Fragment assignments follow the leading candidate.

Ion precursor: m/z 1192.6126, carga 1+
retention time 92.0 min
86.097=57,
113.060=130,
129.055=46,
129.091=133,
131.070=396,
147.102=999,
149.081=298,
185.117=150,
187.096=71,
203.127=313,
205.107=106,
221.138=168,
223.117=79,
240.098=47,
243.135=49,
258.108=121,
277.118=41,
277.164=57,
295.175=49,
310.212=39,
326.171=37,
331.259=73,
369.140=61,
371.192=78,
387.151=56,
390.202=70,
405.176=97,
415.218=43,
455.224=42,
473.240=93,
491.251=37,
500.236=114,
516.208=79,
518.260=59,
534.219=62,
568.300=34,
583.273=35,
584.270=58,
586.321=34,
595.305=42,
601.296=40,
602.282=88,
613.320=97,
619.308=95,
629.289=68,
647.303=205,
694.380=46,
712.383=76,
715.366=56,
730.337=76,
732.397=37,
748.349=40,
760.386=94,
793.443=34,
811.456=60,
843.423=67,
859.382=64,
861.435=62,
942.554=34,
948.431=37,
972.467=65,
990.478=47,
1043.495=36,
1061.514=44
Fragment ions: {"86.10": "immonium L/I", "243.14": "b2", "371.19": "b3", "415.22": "y4-18", "500.24": "b4", "619.31": "a5", "629.29": "b5-18", "647.30": "b5", "732.40": "a6", "760.39": "b6", "843.42": "b7-18", "861.44": "b7", "972.47": "b8-18", "990.48": "b8", "1043.50": "b9-18", "1061.51": "b9"}
Call: IEQEFLTEAL
Posterior probability: 0.99
Modified residues: none
Theoretical neutral mass: 1191.6023 Da
Measured neutral mass: 1191.605 Da
Order not shown by the fragments: I1-E2

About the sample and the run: Sample: Homo sapiens. The sample: strain: HMy2.C1R transfected with HLA-B*40:02; material: B lymphoblastoid cells; extract: HLA class I-bound peptides (W6/32 immunoaffinity, acid elution). No protease was used to prepare these peptides. How were the spectra acquired? On Q Exactive, using HCD.